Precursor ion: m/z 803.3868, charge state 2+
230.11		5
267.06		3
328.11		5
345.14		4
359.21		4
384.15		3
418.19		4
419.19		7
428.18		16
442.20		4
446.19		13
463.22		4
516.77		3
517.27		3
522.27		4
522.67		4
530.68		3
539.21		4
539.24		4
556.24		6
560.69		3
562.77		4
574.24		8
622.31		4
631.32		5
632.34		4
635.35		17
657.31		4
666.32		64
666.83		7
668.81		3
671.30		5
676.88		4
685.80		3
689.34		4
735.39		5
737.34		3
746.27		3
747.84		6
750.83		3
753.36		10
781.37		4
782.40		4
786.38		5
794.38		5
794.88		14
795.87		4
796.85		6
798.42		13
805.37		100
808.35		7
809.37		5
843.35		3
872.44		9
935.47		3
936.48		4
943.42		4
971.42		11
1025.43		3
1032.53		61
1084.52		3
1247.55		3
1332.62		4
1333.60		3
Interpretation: TQDTQPHYIYSPR [high]
Modifications: none; Formula: C71H104N20O23; Calculated monoisotopic mass: 1604.7583 Da; Intensity explained: 42%; Bond coverage: 9 of 12; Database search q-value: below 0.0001; Source protein: Cytoplasmic dynein 1 heavy chain 1 (DYNC1H1, Q14204); Position in protein: 2785-2797; Observed mass: 1604.759 Da; Specificity: one end was not made by the enzyme
Marked peaks:
230.11: b2+
328.11: b3-NH3+
345.14: b3+
359.21: y3+
428.18: b4-H2O+
442.20: DTQP internal
446.19: b4+
516.77: y8++
517.27: y8++ isotope
522.27: y4+
556.24: b5-H2O+
574.24: b5+
622.31: y10-H2O++
631.32: y10++
635.35: y5+
671.30: b6+
794.38: parent-H2O++
794.88: parent-NH3++
798.42: y6+
808.35: b7+
935.47: y7+
943.42: a8+
971.42: b8+
1032.53: y8+
1084.52: b9+
1247.55: b10+

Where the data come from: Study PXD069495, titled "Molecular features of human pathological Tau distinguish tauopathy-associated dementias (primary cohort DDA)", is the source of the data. The sample originates from Homo sapiens. Cleavage enzyme: trypsin. Run on timsTOF Pro.